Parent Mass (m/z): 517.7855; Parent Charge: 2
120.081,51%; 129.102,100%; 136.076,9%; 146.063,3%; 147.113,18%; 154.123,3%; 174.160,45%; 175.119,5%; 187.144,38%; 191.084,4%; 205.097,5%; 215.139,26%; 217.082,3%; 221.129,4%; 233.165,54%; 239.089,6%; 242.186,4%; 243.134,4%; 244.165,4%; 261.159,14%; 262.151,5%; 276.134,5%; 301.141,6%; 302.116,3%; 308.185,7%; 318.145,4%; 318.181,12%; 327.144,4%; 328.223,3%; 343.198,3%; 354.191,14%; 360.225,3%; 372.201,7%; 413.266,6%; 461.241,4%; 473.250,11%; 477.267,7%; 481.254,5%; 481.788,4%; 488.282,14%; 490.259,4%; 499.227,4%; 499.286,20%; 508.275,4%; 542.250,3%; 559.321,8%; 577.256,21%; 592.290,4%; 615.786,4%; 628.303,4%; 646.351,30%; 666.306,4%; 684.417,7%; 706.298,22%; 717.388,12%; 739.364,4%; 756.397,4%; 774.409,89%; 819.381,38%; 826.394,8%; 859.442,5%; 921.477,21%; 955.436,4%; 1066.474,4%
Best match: LFGASAGANVK
Estimated probability: 0.99
PTMs: none
Calculated monoisotopic mass: 1033.5556 Da
Error: +0.8 ppm
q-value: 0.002
Taxon: Candida albicans
Observed mass: 1033.556 Da
Order not fixed by the main ion series: G7-A8, N9-V10
Ions assigned:
120.081,51% imm(F); 129.102,100% y1-H2O; 136.076,9% unknown; 146.063,3% unknown; 147.113,18% y1; 154.123,3% unknown; 174.160,45% unknown; 175.119,5% unknown; 187.144,38% unknown; 191.084,4% unknown; 205.097,5% unknown; 215.139,26% unknown; 217.082,3% unknown; 221.129,4% unknown; 233.165,54% a2; 239.089,6% unknown; 242.186,4% unknown; 243.134,4% unknown; 244.165,4% unknown; 261.159,14% b2; 262.151,5% unknown; 276.134,5% internal FGA; 301.141,6% unknown; 302.116,3% unknown; 308.185,7% unknown; 318.145,4% unknown; 318.181,12% b3; 327.144,4% unknown; 328.223,3% unknown; 343.198,3% y3-NH3; 354.191,14% unknown; 360.225,3% y3; 372.201,7% unknown; 413.266,6% unknown; 461.241,4% y10++; 473.250,11% unknown; 477.267,7% unknown; 481.254,5% unknown; 481.788,4% unknown; 488.282,14% y5; 490.259,4% unknown; 499.227,4% unknown; 499.286,20% unknown; 508.275,4% unknown; 542.250,3% unknown; 559.321,8% y6; 577.256,21% unknown; 592.290,4% unknown; 615.786,4% unknown; 628.303,4% unknown; 646.351,30% y7; 666.306,4% unknown; 684.417,7% unknown; 706.298,22% unknown; 717.388,12% y8; 739.364,4% unknown; 756.397,4% y9-H2O; 774.409,89% y9; 819.381,38% unknown; 826.394,8% unknown; 859.442,5% unknown; 921.477,21% y10; 955.436,4% unknown; 1066.474,4% unknown

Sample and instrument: The sample under study is from Candida albicans. Conditions of this sample: strain: SC5314; material: biofilm-derived extracellular vesicles; medium: RPMI 1640 with HEPES; time: 48 h biofilm growth. Peptides were produced with trypsin as the protease. Analysis was carried out on Q Exactive HF.